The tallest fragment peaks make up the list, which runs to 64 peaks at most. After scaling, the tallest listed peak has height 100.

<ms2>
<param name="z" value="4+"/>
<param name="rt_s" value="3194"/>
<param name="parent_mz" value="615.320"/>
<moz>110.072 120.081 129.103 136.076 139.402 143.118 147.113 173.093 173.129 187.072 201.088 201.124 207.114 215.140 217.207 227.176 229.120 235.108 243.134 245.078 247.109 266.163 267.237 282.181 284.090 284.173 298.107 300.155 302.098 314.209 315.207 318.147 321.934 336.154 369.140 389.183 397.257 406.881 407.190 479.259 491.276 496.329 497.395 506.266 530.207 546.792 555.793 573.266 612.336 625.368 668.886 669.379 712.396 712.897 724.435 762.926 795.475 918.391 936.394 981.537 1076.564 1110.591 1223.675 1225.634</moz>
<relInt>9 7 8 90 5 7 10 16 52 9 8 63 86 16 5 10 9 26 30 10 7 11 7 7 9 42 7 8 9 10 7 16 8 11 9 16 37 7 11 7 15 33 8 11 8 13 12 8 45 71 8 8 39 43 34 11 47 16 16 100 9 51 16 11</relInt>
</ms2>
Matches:
1. AYTAVEGDEVSLLEGEAVEVIHK 90%
Mods: none | Chemical formula: C108H172N26O39 | Calculated mass: 2457.2275 Da | Bonds covered: 17 of 22 | Residues whose order the peaks leave open: A1-Y2, E6-E9, G15-E16
Peak assignments: 147.113 [y1+], 284.173 [y2+], 397.257 [y3+], 496.329 [y4+], 625.368 [y5+], 724.435 [y6+], 795.475 [y7+], 981.537 [y9+], 491.276 [y9++], 1110.591 [y10+], 555.793 [y10++], 1223.675 [y11+], 612.336 [y11++], 668.886 [y12++], 712.396 [y13++], 235.108 [b2+], 336.154 [b3+], 407.190 [b4+], 506.266 [b5+], 936.394 [b9+], 129.103 [y1-H2O+], 266.163 [y2-H2O+], 546.792 [y10-H2O++], 318.147 [b3-H2O+], 389.183 [b4-H2O+], 918.391 [b9-H2O+], 207.114 [a2+], 173.093 [int(TA)], 173.129 [int(SL-CO)], 187.072 [int(EG)], 201.088 [int(EA)], 201.124 [int(SL)], 215.140 [int(LE-CO)], 227.176 [int(LL)], 229.120 [int(VE)], 243.134 [int(LE)], 245.078 [int(DE)], 284.090 [int(EGD-H2O)], 300.155 [int(AVE)], 302.098 [int(EGD)], 314.209 [int(SLL)], 479.259 [int(EVIH)], 110.072 [immonium H], 136.076 [immonium Y], 712.897 [y13++ iso1]

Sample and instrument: The biological material was derived from Homo sapiens. The peptides result from digestion with trypsin. Fragmentation used: HCD.